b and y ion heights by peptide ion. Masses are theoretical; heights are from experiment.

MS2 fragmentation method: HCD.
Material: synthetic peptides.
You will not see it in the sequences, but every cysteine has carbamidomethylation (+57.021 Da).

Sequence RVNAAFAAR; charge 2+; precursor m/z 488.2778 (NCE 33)
Mz = 175.119; rel_int = 1.000; ann = y1
Mz = 246.156; rel_int = 0.040; ann = y2
Mz = 256.177; rel_int = 0.020; ann = b2
Mz = 256.651; rel_int = 0.020; ann = b5^2
Mz = 317.193; rel_int = 0.040; ann = y3
Mz = 330.185; rel_int = 0.040; ann = b6^2
Mz = 365.703; rel_int = 0.030; ann = b7^2
Mz = 370.220; rel_int = 0.030; ann = b3
Mz = 401.222; rel_int = 0.020; ann = b8^2
Mz = 441.257; rel_int = 0.060; ann = b4
Mz = 464.262; rel_int = 0.070; ann = y4
Mz = 512.294; rel_int = 0.280; ann = b5
Mz = 535.299; rel_int = 0.090; ann = y5
Mz = 606.336; rel_int = 0.100; ann = y6
Mz = 659.362; rel_int = 0.370; ann = b6
Mz = 720.379; rel_int = 0.380; ann = y7
Mz = 730.399; rel_int = 0.340; ann = b7
Mz = 801.437; rel_int = 0.330; ann = b8
Mz = 819.447; rel_int = 0.410; ann = y8

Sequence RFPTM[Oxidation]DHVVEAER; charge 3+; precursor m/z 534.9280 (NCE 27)
Mz = 175.119; rel_int = 0.185; ann = y1
Mz = 201.118; rel_int = 0.037; ann = b3^2
Mz = 375.199; rel_int = 0.074; ann = y3
Mz = 420.222; rel_int = 0.185; ann = y7^2
Mz = 451.203; rel_int = 0.704; ann = b7^2
Mz = 477.736; rel_int = 0.074; ann = y8^2
Mz = 500.737; rel_int = 0.333; ann = b8^2
Mz = 502.277; rel_int = 0.037; ann = b4
Mz = 504.241; rel_int = 0.296; ann = y4
Mz = 550.271; rel_int = 0.148; ann = b9^2
Mz = 603.310; rel_int = 1.000; ann = y5
Mz = 614.793; rel_int = 0.111; ann = b10^2
Mz = 650.304; rel_int = 0.148; ann = y11^2
Mz = 702.378; rel_int = 0.407; ann = y6
Mz = 714.832; rel_int = 0.074; ann = b12^2
Mz = 723.838; rel_int = 0.037; ann = y12^2
Mz = 764.340; rel_int = 0.148; ann = b6
Mz = 901.398; rel_int = 0.111; ann = b7

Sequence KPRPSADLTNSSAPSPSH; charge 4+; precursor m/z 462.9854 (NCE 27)
Mz = 156.077; rel_int = 0.130; ann = y1
Mz = 243.109; rel_int = 0.050; ann = y2
Mz = 262.627; rel_int = 0.840; ann = y5^2
Mz = 298.145; rel_int = 0.080; ann = y6^2
Mz = 322.850; rel_int = 0.020; ann = b9^3
Mz = 340.162; rel_int = 0.440; ann = y3
Mz = 360.865; rel_int = 0.020; ann = b10^3
Mz = 376.706; rel_int = 0.050; ann = b7^2
Mz = 389.875; rel_int = 0.030; ann = b11^3
Mz = 427.194; rel_int = 0.170; ann = y4
Mz = 433.248; rel_int = 0.150; ann = b8^2
Mz = 483.772; rel_int = 0.310; ann = b9^2
Mz = 524.246; rel_int = 1.000; ann = y5
Mz = 540.793; rel_int = 0.370; ann = b10^2
Mz = 584.309; rel_int = 0.220; ann = b11^2
Mz = 595.283; rel_int = 0.160; ann = y6
Mz = 627.826; rel_int = 0.190; ann = b12^2
Mz = 663.344; rel_int = 0.130; ann = b13^2
Mz = 682.315; rel_int = 0.050; ann = y7
Mz = 752.405; rel_int = 0.020; ann = b7
Mz = 769.348; rel_int = 0.020; ann = y8
Mz = 865.489; rel_int = 0.030; ann = b8
Mz = 966.537; rel_int = 0.020; ann = b9

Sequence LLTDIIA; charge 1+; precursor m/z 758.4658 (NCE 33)
Mz = 203.139; rel_int = 0.080; ann = y2
Mz = 227.175; rel_int = 0.600; ann = b2
Mz = 328.223; rel_int = 0.080; ann = b3
Mz = 443.250; rel_int = 1.000; ann = b4
Mz = 556.334; rel_int = 0.330; ann = b5
Mz = 669.418; rel_int = 0.020; ann = b6

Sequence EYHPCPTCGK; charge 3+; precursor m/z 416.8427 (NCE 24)
Mz = 147.113; rel_int = 0.060; ann = y1
Mz = 182.586; rel_int = 0.010; ann = y3^2
Mz = 204.134; rel_int = 0.150; ann = y2
Mz = 281.636; rel_int = 0.490; ann = y5^2
Mz = 364.165; rel_int = 0.620; ann = y3
Mz = 410.178; rel_int = 0.330; ann = y7^2
Mz = 430.172; rel_int = 0.130; ann = b3
Mz = 465.213; rel_int = 0.450; ann = y4
Mz = 478.707; rel_int = 0.130; ann = y8^2
Mz = 560.239; rel_int = 0.020; ann = y9^2
Mz = 562.265; rel_int = 1.000; ann = y5
Mz = 687.255; rel_int = 0.040; ann = b5
Mz = 722.296; rel_int = 0.020; ann = y6
Mz = 819.349; rel_int = 0.080; ann = y7